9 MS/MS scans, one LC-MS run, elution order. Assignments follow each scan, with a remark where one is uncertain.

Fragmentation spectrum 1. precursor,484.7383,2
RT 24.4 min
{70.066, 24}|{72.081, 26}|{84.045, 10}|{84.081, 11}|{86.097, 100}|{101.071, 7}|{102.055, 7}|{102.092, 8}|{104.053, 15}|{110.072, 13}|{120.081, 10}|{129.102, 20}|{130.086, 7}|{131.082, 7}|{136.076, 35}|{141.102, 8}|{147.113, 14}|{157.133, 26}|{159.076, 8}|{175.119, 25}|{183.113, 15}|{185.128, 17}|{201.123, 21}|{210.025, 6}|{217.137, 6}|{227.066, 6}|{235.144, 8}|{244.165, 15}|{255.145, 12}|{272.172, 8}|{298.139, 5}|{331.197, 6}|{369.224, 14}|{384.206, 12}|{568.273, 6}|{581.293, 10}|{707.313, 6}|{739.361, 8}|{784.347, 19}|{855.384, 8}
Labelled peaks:
86.097  imm(L/I)
136.076  imm(Y)
157.133  a2
175.119  y1
784.347  y6
185.128  b2
244.165  a3
84.045  imm(E-H2O)
159.076  AS internal
855.384  y7
102.055  imm(E)
131.082  AS-CO internal
568.273  y4
Candidate: IASEETYR
Certainty: 0.95
Modified residues: none
Precursor error: +1.0 ppm
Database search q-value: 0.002
Protein: Calponin-homology (CH) domain-containing protein (PLOB_00033707, A0ABN8P0T3)
Location: 1339-1346
Organism: Porites lobata

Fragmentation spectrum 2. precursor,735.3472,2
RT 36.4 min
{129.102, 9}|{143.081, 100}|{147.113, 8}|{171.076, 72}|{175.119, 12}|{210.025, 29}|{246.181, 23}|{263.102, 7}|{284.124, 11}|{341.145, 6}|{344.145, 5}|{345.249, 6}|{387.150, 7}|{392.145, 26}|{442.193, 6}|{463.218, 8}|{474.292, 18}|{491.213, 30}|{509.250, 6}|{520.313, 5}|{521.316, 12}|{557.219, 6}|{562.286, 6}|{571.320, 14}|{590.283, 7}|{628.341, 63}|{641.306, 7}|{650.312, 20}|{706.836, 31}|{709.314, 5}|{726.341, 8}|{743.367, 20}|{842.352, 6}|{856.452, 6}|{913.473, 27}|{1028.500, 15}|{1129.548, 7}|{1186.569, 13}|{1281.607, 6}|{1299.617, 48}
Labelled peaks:
143.081  a2
171.076  b2
628.341  y6
1299.617  y13
706.836  y14++
913.473  y9
743.367  y7
650.312  y13++
1028.500  y10
571.320  y5
1186.569  y12
175.119  y1
284.124  b3
726.341  parent-H2O++
387.150  P[Oxidation]GTD internal
1129.548  y11
641.306  y13-H2O++
557.219  b6
341.145  b4
1281.607  y13-H2O
856.452  y8
842.352  b9
442.193  b5
709.314  b8-H2O
Candidate: GP[Oxidation]P[Oxidation]GTDGLDGP[Oxidation]P[Oxidation]GLR
Certainty: 0.75

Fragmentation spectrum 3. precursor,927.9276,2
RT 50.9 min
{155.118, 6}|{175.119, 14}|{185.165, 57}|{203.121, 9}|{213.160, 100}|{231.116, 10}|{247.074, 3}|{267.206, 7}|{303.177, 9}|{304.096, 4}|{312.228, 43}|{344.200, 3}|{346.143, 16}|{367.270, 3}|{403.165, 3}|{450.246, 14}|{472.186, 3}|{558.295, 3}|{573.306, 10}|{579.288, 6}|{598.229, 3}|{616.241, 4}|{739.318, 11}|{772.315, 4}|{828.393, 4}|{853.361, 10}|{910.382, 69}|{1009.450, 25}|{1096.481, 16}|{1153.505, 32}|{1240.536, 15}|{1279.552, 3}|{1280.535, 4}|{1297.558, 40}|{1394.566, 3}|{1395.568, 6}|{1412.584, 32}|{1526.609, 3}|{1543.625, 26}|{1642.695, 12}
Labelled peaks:
213.160  b2
910.382  y7
185.165  a2
312.228  b3
1297.558  y12
1153.505  y10
1412.584  y13
1543.625  y14
1009.450  y8
346.143  VMD internal
1096.481  y9
1240.536  y11
450.246  y3
175.119  y1
1642.695  y15
739.318  y5
853.361  y6
231.116  VM internal
203.121  VM-CO internal
303.177  y2
579.288  y4
1395.568  y13-NH3
304.096  MDG internal
772.315  y14++
1280.535  y12-NH3
828.393  b9-H2O
1394.566  y13-H2O
403.165  VMDG internal
1526.609  y14-NH3
558.295  b5
1279.552  y12-H2O
344.200  IVM internal
247.074  MD internal
Candidate: VIVMDGSGSVGNC[Carbamidomethyl]EFQR
Certainty: 0.99
Modified residues: carbamidomethylation on C13
Precursor error: +0.3 ppm
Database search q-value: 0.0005
Protein: VWFA domain-containing protein (PLOB_00043972, A0ABN8PIT9)
Location: 91-107
Organism: Porites lobata

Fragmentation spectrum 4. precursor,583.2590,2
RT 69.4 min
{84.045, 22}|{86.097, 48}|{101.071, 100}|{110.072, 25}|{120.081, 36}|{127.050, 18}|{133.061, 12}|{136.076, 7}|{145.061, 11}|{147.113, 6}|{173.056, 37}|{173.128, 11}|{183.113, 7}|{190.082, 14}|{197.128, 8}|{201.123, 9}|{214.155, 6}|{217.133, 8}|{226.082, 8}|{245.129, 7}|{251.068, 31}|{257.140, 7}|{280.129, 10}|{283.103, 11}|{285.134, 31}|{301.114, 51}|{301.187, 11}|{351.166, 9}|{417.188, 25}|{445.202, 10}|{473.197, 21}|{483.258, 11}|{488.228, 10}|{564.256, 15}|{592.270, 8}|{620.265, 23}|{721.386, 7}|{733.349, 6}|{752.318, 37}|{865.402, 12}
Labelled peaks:
101.071  imm(Q)
301.114  b3
86.097  imm(L/I)
173.056  b2
752.318  y7
120.081  imm(F)
285.134  FH internal
110.072  imm(H)
417.188  y4
84.045  imm(Q-NH3)
473.197  GMFH internal
564.256  y5
133.061  y2
865.402  y8
283.103  b3-H2O
145.061  a2
280.129  y3
257.140  FH-CO internal
Candidate: GDQLGMFHFGG
Certainty: 0.99
Modified residues: none
Precursor error: +1.0 ppm
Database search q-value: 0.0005

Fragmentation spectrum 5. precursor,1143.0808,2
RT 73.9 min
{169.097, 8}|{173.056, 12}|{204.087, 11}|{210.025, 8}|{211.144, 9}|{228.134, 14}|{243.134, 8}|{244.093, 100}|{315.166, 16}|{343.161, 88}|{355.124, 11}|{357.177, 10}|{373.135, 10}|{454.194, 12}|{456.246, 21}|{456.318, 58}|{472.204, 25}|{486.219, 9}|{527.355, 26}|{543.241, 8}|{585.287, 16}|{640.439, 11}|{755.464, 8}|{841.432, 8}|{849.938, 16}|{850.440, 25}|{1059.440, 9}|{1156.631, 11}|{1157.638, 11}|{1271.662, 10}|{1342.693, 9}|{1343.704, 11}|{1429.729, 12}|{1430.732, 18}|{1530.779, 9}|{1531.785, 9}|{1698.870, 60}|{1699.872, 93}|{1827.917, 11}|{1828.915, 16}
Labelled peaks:
244.093  b3
1699.872  y16 iso1
343.161  b4
1698.870  y16
456.318  y4
527.355  y5
850.440  y16++ iso1
456.246  b5
1430.732  y13 iso1
1828.915  y17 iso1
315.166  a4
849.938  y16++
585.287  b6
228.134  GAV internal
173.056  b2
1429.729  y13
1157.638  y10 iso1
1343.704  y12 iso1
1827.917  y17
1156.631  y10
640.439  y6
357.177  PATS internal
1271.662  y11
1531.785  y14 iso1
1530.779  y14
211.144  PL internal
1342.693  y12
543.241  PATSAD internal
243.134  IE internal
841.432  y16-NH3++
755.464  y7
169.097  PA internal
Candidate: DGAVIEPATSADTNWDIAPLVK selected as M+2
Certainty: 0.99
Modified residues: none
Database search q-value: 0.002
Protein: Proteasome subunit beta type-4 (PLOB_00016407, A0ABN8MPW9)
Location: 251-272
Organism: Porites lobata

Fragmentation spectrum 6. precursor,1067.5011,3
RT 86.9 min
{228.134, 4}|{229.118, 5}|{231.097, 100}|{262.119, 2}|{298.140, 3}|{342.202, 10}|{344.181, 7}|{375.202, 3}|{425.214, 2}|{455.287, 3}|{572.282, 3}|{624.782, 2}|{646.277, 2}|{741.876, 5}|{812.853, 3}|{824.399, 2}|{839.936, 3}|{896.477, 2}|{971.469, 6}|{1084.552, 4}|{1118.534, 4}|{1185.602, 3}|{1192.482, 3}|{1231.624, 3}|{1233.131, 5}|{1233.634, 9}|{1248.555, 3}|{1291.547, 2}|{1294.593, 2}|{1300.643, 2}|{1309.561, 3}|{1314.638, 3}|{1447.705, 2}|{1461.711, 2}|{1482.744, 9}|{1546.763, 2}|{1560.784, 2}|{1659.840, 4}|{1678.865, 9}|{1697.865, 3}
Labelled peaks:
231.097  y2
344.181  y3
228.134  b2
1192.482  b12-H2O
1309.561  b13
1185.602  y10
375.202  NFL internal
1314.638  y11
572.282  PNVNF internal
1461.711  y12
1291.547  b13-H2O
425.214  PNVN internal
262.119  NF internal
Candidate: NIGDTTTM[Oxidation]ADSSVVDTLFENRPNVNFLPD selected as M+2
Certainty: 0.90
Modified residues: oxidation on M8
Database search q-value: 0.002
Protein: Acetyl-coenzyme A synthetase (PLOB_00004137, A0ABN8QA23)
Location: 665-693
Organism: Porites lobata

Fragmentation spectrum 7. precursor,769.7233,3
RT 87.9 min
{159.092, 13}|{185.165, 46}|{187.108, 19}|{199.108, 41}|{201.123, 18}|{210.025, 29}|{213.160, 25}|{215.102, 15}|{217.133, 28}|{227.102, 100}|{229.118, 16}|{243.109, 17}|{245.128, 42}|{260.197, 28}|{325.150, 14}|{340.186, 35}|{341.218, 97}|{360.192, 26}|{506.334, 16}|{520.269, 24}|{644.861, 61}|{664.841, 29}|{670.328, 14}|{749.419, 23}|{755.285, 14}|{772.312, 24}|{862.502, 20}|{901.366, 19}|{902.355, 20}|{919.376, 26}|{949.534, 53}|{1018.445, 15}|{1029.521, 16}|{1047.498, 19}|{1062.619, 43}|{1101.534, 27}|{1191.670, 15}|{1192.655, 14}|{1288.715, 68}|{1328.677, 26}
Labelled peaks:
1288.715  y11
644.861  y11++
949.534  y8
1062.619  y9
340.186  PEL internal
260.197  y2
919.376  b8
772.312  b7
749.419  y6
862.502  y7
902.355  b8-NH3
901.366  b8-H2O
243.109  b2
506.334  y4
1018.445  b9
1191.670  y10
755.285  b7-NH3
325.150  b3-NH3
Candidate: QNVEDEGFVPELSLNEFVIK selected as M+1
Certainty: 0.99
Modified residues: none
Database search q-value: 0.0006
Protein: Uncharacterized protein (PLOB_00034786, A0ABN8P1X6)
Location: 88-107
Organism: Porites lobata

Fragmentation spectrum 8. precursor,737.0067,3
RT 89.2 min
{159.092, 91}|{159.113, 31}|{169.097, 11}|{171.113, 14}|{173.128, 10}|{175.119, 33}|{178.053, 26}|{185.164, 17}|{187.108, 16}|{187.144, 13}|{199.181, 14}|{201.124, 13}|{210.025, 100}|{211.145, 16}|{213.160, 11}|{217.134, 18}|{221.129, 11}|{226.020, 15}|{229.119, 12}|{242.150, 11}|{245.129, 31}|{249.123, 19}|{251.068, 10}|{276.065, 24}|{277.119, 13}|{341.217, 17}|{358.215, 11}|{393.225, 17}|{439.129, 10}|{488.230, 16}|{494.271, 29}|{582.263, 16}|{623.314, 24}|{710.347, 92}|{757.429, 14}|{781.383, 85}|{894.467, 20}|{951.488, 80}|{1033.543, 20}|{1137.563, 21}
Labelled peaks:
710.347  y6
159.092  imm(W)
781.383  y7
951.488  y9
175.119  y1
245.129  PF internal
159.113  a2
494.271  y4
623.314  y5
276.065  C[Carbamidomethyl]D internal
1137.563  y10
894.467  y8
249.123  TF internal
217.134  PF-CO internal
393.225  y3
488.230  PFWG internal
187.108  b2
171.113  GL internal
169.097  b2-H2O
242.150  GLA internal
221.129  TF-CO internal
439.129  C[Carbamidomethyl]DY internal
Candidate: SVC[Carbamidomethyl]DYTTPFWGLASETFAR selected as M+1
Certainty: 0.99
Modified residues: carbamidomethylation on C3
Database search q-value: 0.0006
Protein: ADP-ribosyl cyclase/cyclic ADP-ribose hydrolase (PLOB_00013952, A0ABN8NEE6)
Location: 153-171
Organism: Porites lobata

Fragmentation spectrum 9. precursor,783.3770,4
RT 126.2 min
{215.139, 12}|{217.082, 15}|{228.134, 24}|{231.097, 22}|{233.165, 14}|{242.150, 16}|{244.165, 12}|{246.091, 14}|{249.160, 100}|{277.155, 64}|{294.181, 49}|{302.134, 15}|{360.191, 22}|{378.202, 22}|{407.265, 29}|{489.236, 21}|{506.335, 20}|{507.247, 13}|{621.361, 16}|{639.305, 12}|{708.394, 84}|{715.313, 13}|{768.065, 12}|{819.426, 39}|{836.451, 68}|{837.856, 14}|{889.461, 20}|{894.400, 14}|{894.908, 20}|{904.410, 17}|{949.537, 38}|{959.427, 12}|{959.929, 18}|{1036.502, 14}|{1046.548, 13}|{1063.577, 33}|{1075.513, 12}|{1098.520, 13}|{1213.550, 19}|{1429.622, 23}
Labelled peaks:
249.160  a2
708.394  y6
836.451  y7
277.155  b2
294.181  y2
819.426  y7-NH3
949.537  y8
1063.577  y9
407.265  y3
228.134  NL internal
360.191  b3-H2O
231.097  TE internal
378.202  b3
489.236  b4-H2O
506.335  y4
894.908  b16-H2O++
959.929  b17-NH3++
621.361  y5
242.150  LQ internal
217.082  SE internal
302.134  SDV internal
246.091  MN internal
1046.548  y9-NH3
507.247  b4
959.427  b17-H2O++
215.139  TL internal
Candidate: LYTEPSSTLHQEFADSEMNLQSDVLFK selected as M+1
Certainty: 0.90
Modified residues: none
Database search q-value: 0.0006

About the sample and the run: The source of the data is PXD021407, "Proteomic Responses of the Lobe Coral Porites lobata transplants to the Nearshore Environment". Species sampled: Porites lobata. Reciprocal transplant experiment with lobe coral colonies from a polluted nearshore site and a less polluted offshore site, testing whether the populations are locally adapted. Fragments of three colonies per population were back- or cross-transplanted for 30 days (4 origin-by-site treatments) and the coral host proteome was compared. The sample: material: coral fragment; extract: host S9 post-mitochondrial protein fraction, tryptic digest. The digestion used trypsin. The instrument in this experiment was Q Exactive; ions were fragmented by HCD.